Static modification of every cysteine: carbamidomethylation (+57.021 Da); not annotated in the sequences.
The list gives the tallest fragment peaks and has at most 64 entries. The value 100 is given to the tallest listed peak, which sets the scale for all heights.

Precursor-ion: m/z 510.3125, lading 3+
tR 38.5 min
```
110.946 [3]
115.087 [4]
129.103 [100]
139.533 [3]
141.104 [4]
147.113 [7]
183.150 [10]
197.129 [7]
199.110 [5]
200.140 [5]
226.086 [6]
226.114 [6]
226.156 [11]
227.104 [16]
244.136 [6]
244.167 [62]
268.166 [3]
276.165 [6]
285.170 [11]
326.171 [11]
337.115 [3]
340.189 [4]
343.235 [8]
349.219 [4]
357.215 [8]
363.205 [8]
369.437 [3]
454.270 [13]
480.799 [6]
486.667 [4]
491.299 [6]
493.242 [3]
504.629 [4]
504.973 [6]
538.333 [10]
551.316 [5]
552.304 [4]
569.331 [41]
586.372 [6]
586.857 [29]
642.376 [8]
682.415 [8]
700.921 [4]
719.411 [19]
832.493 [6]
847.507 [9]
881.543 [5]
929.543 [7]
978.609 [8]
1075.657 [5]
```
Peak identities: {"147.11": "y1", "244.17": "y2", "343.24": "y3", "569.33": "y5", "285.17": "y5²⁺", "682.42": "y6", "881.54": "y8", "978.61": "y9", "1075.66": "y10", "538.33": "y10²⁺", "586.86": "y11²⁺", "700.92": "y13²⁺", "357.22": "b3", "454.27": "b4", "551.32": "b5", "276.17": "b5²⁺", "719.41": "b7", "847.51": "b8", "480.80": "b9²⁺", "129.10": "y1-H2O", "226.16": "y2-H2O", "552.30": "y5-NH3", "642.38": "y12-H2O²⁺", "340.19": "b3-NH3", "504.63": "precursor-NH3³⁺", "197.13": "internal VP", "199.11": "internal EP-CO", "200.14": "internal AK", "227.10": "internal EP", "326.17": "internal VEP", "363.21": "internal PPPA", "491.30": "internal PPPAK"}
Best candidate: KVEPPPAKIPEVPK (prob. 99%)
Modifications: none
Monoisotopic mass: 1527.9025 Da
Mass error: +8.6 ppm
Bond coverage: 11 of 13
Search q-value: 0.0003
Residues the ladder does not order: V2-E3, P10-E11

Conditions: Species listed for the study: Anolis carolinensis and Pogona vitticeps. Experimental condition: material: back skin. Proteins were proteolysed with trypsin. MS instrument: Orbitrap Exploris 480 | fragmentation: HCD.